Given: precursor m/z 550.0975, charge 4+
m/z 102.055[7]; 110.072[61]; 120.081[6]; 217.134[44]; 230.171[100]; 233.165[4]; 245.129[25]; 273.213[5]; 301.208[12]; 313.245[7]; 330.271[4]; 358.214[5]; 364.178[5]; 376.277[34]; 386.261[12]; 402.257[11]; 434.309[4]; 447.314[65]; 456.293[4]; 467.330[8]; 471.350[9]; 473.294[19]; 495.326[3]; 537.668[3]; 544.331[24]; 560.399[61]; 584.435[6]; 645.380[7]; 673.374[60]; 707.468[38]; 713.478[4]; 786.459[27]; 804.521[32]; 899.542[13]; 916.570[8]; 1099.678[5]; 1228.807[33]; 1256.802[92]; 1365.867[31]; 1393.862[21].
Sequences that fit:
  [TMT6plex]-ATAAELLK[TMT6plex]HPFLAK[TMT6plex], 99%
Modified residues: a TMT 6/10/11-plex tag on the N-terminus, a TMT 6/10/11-plex tag on K8 and a TMT 6/10/11-plex tag on K14
Calculated mass: 2196.3603 Da
Bonds covered: 13 of 13
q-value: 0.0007
From protein: Serine/threonine-protein kinase PAK 4 (PAK4, O96013)
Location: 561-574
Order not fixed by the main ion series: none
Identified fragments:
intact tag: 230.171
b8: 1256.802
y2: 447.314
y3: 560.399
imm. H: 110.072
b5: 673.374
internal-PF-CO: 217.134
y4: 707.468
y1: 376.277
a8: 1228.807
y5: 804.521
a9: 1365.867
b6: 786.459
internal-PF: 245.129
b4: 544.331
b9: 1393.862
b3: 473.294
b7: 899.542
b1: 301.208
b2: 402.257
internal-LK[TMT6plex]: 471.350
internal-K[TMT6plex]H-CO: 467.330
imm. E: 102.055
a5: 645.380
internal-LLK[TMT6plex]: 584.435
imm. F: 120.081
a1: 273.213
internal-PFL: 358.214
internal-ELLK[TMT6plex]: 713.478
internal-K[TMT6plex]H: 495.326

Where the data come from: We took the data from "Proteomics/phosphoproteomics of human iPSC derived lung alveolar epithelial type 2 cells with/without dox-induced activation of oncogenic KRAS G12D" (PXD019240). Taxon: Homo sapiens. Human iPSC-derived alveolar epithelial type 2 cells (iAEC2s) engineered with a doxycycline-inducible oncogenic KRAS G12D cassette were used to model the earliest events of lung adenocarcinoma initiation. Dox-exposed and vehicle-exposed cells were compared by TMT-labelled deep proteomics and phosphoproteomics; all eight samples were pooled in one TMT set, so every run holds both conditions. Proteins were digested with trypsin. Which instrument? Q Exactive HF-X. Where isotope peaks gave a fragment's charge, it was converted to its singly charged m/z.